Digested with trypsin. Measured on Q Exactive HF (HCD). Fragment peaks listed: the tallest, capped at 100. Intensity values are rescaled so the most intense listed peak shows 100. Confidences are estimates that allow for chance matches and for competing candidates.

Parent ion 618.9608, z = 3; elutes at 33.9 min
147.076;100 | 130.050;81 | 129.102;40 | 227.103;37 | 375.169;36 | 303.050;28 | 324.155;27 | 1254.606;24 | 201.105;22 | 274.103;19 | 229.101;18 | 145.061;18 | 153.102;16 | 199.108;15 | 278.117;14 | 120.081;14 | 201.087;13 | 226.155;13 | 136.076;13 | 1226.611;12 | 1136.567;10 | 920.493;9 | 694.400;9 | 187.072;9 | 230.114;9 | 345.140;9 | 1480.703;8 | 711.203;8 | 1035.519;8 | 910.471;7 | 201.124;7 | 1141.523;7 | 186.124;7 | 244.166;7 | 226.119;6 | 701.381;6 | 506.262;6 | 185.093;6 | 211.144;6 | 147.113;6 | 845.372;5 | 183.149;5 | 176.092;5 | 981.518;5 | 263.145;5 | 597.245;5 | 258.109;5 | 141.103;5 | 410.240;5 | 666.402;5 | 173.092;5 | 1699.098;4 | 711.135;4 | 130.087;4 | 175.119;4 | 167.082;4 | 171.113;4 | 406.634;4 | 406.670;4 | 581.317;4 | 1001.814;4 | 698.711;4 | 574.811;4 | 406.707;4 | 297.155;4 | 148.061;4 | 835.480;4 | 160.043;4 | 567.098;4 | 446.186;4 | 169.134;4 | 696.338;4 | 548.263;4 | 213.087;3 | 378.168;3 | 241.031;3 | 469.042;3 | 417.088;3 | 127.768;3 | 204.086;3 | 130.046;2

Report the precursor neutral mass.
Computed: 1853.861 Da. Method: (m/z − 1.00728) × 3.

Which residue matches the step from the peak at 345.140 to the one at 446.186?
The gap equals 101.046 and corresponds to threonine (T), which has a residue mass of 101.048.

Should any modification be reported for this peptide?
No, there is none to report.

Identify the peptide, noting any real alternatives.
SGEATDGARPQALPEPMQ
Reliability: very strong, 99%
Lower-ranked matches: none

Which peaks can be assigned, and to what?
y(1)-NH3 = 130.05, b(2) = 145.06, y(1) = 147.08, internal GEA = 258.11, b(3) = 274.10, y(2) = 278.12, internal PQA = 297.16, internal PEP = 324.16, b(4) = 345.14, y(3) = 375.17, internal PQAL = 410.24, b(5) = 446.19, y(6)-H2O = 696.34, b(9) = 845.37, b(12) = 1141.52, a(13) = 1226.61, b(13) = 1254.61, b(15) = 1480.70